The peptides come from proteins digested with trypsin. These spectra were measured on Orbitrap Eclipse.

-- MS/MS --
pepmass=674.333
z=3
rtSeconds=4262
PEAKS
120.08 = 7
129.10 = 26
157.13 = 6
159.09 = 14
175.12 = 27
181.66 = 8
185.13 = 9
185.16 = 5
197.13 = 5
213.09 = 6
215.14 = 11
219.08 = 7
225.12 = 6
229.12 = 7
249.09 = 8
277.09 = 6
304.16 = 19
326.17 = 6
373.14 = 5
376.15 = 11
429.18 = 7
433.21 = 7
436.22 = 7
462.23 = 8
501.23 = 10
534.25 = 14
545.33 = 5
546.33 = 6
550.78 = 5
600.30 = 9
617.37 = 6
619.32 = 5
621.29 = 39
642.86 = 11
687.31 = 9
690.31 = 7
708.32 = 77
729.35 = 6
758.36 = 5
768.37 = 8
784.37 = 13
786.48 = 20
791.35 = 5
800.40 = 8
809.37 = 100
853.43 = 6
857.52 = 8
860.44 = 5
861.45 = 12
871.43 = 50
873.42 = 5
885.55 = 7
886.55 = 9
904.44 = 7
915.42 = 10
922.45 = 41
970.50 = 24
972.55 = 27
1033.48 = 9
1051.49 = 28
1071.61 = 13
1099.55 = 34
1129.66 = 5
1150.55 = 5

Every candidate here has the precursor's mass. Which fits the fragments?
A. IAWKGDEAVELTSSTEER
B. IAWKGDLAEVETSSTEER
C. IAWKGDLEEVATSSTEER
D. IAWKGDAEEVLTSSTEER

A; IAWKGDEAVELTSSTEER. Matches among the b and y ions: 16 for A, 8 for B, 8 for C and 13 for D.

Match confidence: 99%
Peak labels: 157.13 = a2; 159.09 = immonium W; 175.12 = y1; 185.13 = b2; 197.13 = internal-LT-18; 215.14 = internal-LT; 229.12 = internal-VE; 304.16 = y2; 373.14 = internal-GDEA; 433.21 = y3; 436.22 = b8^2+; 534.25 = y4; 621.29 = y5; 690.31 = y6-18; 708.32 = y6; 791.35 = y7-18; 800.40 = b7; 809.37 = y7; 853.43 = b8-18; 871.43 = b8; 904.44 = y8-18; 915.42 = b17-17^2+; 922.45 = y8; 970.50 = b9; 1033.48 = y9-18; 1051.49 = y9; 1099.55 = b10; 1150.55 = y10